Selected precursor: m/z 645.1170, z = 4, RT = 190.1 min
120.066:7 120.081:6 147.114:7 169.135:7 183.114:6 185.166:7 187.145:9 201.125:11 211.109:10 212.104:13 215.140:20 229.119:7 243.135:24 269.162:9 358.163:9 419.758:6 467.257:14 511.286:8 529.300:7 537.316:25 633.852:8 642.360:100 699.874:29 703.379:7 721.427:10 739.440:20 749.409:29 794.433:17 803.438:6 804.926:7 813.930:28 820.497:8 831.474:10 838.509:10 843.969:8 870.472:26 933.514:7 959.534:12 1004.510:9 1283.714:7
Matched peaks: 147.114 y(1) +K; 831.474 y(7); 959.534 y(8) +Q; 1283.714 y(11) +PNI; 642.360 y(11)^2+; 699.874 y(12)^2+ +D; 749.409 y(13)^2+ +V; 813.930 y(14)^2+ +E; 870.472 y(15)^2+ +L; 529.300 b(5); 739.440 b(7) +PL; 838.509 b(8) +V; 633.852 y(11)-17^2+; 804.926 y(14)-18^2+; 511.286 b(5)-18; 721.427 b(7)-18; 820.497 b(8)-18; 183.114 internal-SL-18; 201.125 internal-SL; 211.109 internal-EV-18; 212.104 internal-PN; 215.140 internal-LE-28; 229.119 internal-EV; 243.135 internal-LE
Rank 1: QSLLSPLVLEVDPNIQAVRTQEK (0.90)
PTMs: none; Monoisotopic mass: 2576.4174 Da; Precursor error: +8.3 ppm; Bonds covered: 10 of 22; Protein match: Keratin, type II cytoskeletal 8 (KRT8, P05787); Location: 70-92; Precursor neutral mass: 2576.439 Da

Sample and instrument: The sample comes from Homo sapiens. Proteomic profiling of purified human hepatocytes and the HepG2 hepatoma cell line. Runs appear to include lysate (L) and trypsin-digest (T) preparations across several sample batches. The sample: method: Q Exactive, LC-MS/MS. Fragmentation: HCD.